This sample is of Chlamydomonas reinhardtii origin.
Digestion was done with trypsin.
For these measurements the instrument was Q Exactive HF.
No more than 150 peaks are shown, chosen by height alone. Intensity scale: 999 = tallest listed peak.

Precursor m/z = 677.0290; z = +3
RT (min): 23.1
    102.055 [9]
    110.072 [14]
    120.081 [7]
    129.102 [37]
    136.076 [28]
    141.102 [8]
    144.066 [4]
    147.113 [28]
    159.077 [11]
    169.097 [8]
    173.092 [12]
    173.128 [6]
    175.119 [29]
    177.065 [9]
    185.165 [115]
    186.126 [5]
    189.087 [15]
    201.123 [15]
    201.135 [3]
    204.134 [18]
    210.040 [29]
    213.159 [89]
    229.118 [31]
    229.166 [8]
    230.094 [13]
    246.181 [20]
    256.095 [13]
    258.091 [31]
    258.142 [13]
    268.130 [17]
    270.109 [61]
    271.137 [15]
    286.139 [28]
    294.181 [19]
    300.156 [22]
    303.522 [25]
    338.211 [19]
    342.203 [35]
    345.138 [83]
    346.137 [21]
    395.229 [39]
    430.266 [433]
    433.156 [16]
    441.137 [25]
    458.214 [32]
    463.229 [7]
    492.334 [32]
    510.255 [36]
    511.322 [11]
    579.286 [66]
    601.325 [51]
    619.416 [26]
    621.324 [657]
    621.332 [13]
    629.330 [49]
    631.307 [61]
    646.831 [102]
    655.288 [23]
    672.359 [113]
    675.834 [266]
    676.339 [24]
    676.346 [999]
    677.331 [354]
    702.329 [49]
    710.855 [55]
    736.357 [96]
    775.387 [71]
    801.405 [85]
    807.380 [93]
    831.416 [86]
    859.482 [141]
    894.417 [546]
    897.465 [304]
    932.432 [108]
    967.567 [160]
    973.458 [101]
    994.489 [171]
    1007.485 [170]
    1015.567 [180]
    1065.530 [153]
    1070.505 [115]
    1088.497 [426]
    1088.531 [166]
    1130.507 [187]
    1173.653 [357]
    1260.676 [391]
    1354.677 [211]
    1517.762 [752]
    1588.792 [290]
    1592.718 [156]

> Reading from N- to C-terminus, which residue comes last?
K, lysine.

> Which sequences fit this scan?
  VLLDAPC(+57.02)SGTGVVSKDPSVK, 99%

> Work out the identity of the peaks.
- 129.102: y1-H2O
- 147.113: y1
- 185.165: a2
- 213.159: b2
- 246.181: y2
- 300.156: int. LDA
- 342.203: int. LLD
- 430.266: y4
- 710.855: y14++
- 859.482: y8
- 1015.567: y10
- 1173.653: y12
- 1260.676: y13
- 1517.762: y15
- 1588.792: y16

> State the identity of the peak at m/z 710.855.
m/z 710.855 is labelled y14++, which refers to the last 14 residues (CSGTGVVSKDPSVK), charge 2+.

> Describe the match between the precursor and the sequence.
Calculation gives m/z 677.0260, hence an error of +4.4 ppm.

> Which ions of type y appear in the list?
y1, y2, y4, y8, y10, y12, y13, y14, y15 and y16.

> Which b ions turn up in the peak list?
b2.